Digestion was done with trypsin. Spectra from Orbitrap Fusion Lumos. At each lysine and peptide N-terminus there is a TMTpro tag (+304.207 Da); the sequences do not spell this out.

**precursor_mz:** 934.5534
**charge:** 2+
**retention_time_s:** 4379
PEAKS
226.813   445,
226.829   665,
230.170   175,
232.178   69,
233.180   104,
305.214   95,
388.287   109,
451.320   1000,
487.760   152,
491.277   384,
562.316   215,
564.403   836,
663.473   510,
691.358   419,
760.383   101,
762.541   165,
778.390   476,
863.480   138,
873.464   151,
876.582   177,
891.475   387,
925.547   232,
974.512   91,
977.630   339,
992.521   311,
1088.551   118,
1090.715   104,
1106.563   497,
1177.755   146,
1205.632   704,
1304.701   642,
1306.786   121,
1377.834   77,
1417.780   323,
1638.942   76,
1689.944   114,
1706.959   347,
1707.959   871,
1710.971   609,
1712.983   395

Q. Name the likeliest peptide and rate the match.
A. GEAESLTNVVLK
P(correct): 99%

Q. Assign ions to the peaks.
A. 451.32 = y1; 564.40 = y2; 663.47 = y3; 762.54 = y4; 876.58 = y5; 977.63 = y6; 1090.72 = y7; 1177.76 = y8; 1306.79 = y9; 1377.83 = y10; 491.28 = b2; 562.32 = b3; 691.36 = b4; 778.39 = b5; 891.48 = b6; 992.52 = b7; 1106.56 = b8; 1205.63 = b9; 1304.70 = b10; 1417.78 = b11; 760.38 = b5-H2O; 873.46 = b6-H2O; 974.51 = b7-H2O; 1088.55 = b8-H2O; 863.48 = a6; 925.55 = p-H2O(2+); 305.21 = whole tag

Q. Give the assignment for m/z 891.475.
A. Ion b6 is the peak at m/z 891.475: the first 6 residues (GEAESL), charge 1+.

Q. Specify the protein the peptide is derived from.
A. Xaa-Pro aminopeptidase (pepP, Q6MN88), residues 413 to 424.

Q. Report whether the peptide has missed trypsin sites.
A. None were missed.

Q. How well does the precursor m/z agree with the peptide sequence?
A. Theoretical m/z 934.5529; mass error +0.6 ppm.